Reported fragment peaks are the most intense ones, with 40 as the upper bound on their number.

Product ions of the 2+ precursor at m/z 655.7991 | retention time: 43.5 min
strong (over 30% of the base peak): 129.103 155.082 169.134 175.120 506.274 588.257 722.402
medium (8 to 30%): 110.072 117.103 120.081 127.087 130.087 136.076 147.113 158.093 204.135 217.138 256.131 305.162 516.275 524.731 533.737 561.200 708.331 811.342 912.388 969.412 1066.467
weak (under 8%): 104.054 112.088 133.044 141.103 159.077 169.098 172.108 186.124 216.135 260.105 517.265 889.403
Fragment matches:
175.120,y1
506.274,y4
708.331,y6
811.342,y7
912.388,y8
969.412,y9
1066.467,y10
533.737,y10++
158.093,y1-NH3
524.731,y10-H2O++
217.138,a2
256.131,internal PGT
561.200,internal PGTCSD
104.054,imm(M)
112.088,imm(R-NH3)
136.076,imm(Y)
Shortlist: {"LMPGTCSDPAYR": "confident"}
Theoretical neutral mass: 1309.5795 Da
Precursor error: +3.2 ppm
Share of listed intensity explained: 43%
Bonds covered: 7 of 11
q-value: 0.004
From protein: Formate--tetrahydrofolate ligase (ftsH, Q1PUK7)
Position in protein: 561-572
Organism: Kuenenia stuttgartiensis

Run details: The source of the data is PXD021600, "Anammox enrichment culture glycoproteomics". The study's record names Candidatus Kuenenia stuttgartensis and Candidatus Brocadia sapporoensis. Recorded for this sample: material: enrichment culture biomass. Peptides were generated by digestion with trypsin. Spectra from Q Exactive, fragmentation method HCD.